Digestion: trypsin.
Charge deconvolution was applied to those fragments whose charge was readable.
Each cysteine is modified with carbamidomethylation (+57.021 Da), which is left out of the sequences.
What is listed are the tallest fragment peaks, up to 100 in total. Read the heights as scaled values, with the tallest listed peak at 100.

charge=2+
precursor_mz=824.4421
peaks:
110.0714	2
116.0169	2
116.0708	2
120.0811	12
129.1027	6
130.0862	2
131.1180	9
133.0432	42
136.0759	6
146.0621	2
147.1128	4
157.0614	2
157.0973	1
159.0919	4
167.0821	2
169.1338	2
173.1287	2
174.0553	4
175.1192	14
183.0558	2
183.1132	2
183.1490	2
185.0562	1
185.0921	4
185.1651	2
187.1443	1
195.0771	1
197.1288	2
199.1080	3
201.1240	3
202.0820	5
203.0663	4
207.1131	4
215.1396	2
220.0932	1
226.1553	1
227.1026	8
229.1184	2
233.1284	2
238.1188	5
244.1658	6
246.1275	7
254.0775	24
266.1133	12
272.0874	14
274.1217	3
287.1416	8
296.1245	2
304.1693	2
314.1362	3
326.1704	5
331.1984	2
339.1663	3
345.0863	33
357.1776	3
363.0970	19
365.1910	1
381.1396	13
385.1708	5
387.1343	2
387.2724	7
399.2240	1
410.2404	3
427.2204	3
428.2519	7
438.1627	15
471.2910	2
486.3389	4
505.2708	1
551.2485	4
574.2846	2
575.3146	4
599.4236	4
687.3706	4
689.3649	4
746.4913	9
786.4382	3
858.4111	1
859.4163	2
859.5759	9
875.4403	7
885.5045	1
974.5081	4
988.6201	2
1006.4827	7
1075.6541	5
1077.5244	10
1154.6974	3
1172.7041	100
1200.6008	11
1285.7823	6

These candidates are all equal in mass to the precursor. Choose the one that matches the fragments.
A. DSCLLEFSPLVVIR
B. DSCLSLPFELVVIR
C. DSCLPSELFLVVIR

Best fit: C

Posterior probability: 99%
Ion assignments: {"1172.70": "y10", "133.04": "imm(C(cam))", "345.09": "b3-H2O", "363.10": "b3", "175.12": "y1", "120.08": "imm(F)", "746.49": "y6", "859.58": "y7", "387.27": "y3", "1285.78": "y11", "1075.65": "y9", "486.34": "y4", "687.37": "int(PSELFL)", "599.42": "y5", "203.07": "b2", "314.14": "int(PSE)", "427.22": "int(LPSE)", "1154.70": "y10-H2O", "988.62": "y8", "296.12": "int(PSE-H2O)", "574.28": "int(PSELF)", "185.06": "b2-H2O"}